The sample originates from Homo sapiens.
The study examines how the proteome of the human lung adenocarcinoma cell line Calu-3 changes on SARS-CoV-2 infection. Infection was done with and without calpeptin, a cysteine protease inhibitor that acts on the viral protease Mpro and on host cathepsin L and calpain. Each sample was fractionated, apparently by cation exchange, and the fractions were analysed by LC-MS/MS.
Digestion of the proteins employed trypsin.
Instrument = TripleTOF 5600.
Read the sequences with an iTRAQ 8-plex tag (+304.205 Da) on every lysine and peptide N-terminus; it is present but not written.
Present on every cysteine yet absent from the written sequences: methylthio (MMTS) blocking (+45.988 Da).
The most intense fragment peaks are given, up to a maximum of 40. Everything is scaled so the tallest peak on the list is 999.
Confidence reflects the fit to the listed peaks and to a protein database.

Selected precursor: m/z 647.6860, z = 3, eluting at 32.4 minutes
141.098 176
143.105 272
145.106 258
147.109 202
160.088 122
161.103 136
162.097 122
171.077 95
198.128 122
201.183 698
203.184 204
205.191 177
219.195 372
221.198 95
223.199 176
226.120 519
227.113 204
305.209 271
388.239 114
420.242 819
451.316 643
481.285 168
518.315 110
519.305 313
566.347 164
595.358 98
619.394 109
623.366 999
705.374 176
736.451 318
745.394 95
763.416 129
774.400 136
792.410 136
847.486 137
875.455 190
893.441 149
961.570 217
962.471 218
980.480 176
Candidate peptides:
1. DVEGSTSPQIGDK, probability 0.99
Modifications: only the fixed ones | Precursor error: +2.6 ppm | Intensity explained: 56% | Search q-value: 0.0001 | Source protein: Cold shock domain-containing protein E1 (CSDE1, O75534) | Position in protein: 476-488 | Organism: Homo sapiens | Precursor neutral mass: 1940.036 Da
Annotated peaks: 226.120 -> internal PQ | 420.242 -> b1 | 451.316 -> y1 | 481.285 -> y6++ | 519.305 -> b2 | 566.347 -> y2 | 623.366 -> y3 | 705.374 -> b4 | 736.451 -> y4 | 774.400 -> b5-H2O | 792.410 -> b5 | 847.486 -> y5-NH3 | 875.455 -> b6-H2O | 893.441 -> b6 | 961.570 -> y6 | 962.471 -> b7-H2O | 980.480 -> b7